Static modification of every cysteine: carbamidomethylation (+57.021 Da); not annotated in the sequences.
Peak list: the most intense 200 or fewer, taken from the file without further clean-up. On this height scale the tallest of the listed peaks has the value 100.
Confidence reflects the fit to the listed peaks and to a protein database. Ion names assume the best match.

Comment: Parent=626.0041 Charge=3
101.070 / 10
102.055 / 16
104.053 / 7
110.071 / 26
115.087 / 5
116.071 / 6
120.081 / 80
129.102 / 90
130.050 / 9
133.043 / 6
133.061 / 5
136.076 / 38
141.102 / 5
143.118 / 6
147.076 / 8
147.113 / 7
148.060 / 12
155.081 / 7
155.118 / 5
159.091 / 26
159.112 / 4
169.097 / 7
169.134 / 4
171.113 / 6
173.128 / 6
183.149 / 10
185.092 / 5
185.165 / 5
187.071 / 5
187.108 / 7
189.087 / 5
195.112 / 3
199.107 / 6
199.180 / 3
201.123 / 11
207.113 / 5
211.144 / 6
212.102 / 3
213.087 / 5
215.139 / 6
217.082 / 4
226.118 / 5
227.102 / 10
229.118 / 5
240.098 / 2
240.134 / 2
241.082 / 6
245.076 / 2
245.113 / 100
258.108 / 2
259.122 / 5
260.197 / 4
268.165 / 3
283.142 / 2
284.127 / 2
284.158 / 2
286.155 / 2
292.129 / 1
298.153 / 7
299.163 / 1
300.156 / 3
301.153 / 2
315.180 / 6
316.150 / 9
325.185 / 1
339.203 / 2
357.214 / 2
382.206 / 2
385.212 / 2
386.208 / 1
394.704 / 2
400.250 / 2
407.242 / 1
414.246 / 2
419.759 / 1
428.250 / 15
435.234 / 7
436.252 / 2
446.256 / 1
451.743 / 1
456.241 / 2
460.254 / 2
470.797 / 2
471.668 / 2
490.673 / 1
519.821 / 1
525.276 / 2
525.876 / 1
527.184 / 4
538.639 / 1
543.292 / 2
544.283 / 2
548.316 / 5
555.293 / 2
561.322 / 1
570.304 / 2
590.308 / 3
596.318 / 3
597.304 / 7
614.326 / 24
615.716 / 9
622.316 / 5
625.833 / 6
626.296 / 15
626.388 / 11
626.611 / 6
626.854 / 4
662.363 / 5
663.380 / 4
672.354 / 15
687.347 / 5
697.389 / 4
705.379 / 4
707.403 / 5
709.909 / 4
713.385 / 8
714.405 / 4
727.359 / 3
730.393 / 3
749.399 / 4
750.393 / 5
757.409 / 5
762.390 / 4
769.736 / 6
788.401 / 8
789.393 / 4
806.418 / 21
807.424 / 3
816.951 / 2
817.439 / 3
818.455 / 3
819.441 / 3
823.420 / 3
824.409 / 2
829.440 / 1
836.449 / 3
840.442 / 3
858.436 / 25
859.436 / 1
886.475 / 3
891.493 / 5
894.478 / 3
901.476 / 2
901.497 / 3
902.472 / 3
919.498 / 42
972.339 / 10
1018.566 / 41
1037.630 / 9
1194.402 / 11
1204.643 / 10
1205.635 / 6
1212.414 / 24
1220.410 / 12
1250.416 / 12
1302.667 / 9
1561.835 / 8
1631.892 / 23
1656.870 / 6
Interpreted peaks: y1 +E 148.060, y2 +P 245.113, y3 +A 316.150, y6 +KVE 672.354, y7 +W 858.436, b2 +TP 199.107, b4 +VH 435.234, b5 +L 548.316, b6 +N 662.363, b7 +S 749.399, b8 +G 806.418, b9 +L 919.498, b9++ 460.254, b10 +V 1018.566, b11 +W 1204.643, b15 1631.892, y1-H2O 130.050, y2-H2O 227.102, b8-H2O 788.401, b8-NH3 789.393, b8-H2O++ 394.704, b9-H2O 901.497, b9-NH3 902.472, b9-NH3++ 451.743, b13-H2O++ 707.403, a2 171.113, a4 407.242, int. VEA 300.156, int. KVE-H2O 339.203, int. KVE 357.214, int. VWK 414.246, int. KVEA 428.250, int. WKVE 543.292, E immonium 102.055, H immonium 110.071, W immonium 159.091, b8 13C 807.424, y7 13C 859.436
Best match: TPVHLNSGLVWKVEAPE
Confidence in the match: 0.99
Modified residues: none; Monoisotopic mass: 1874.9890 Da; Precursor error: +0.8 ppm; Bonds covered: 12 of 16; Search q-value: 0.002; Protein's organism: Mus musculus; Measured neutral mass: 1874.990 Da; Residues the ladder does not order: T1-P2, V3-H4, K12-E14

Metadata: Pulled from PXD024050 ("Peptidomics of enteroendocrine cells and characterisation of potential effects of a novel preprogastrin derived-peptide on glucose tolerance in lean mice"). Organism of origin: Mus musculus. Data were acquired on peptides that had not been treated with a protease. Source instrument: Q Exactive.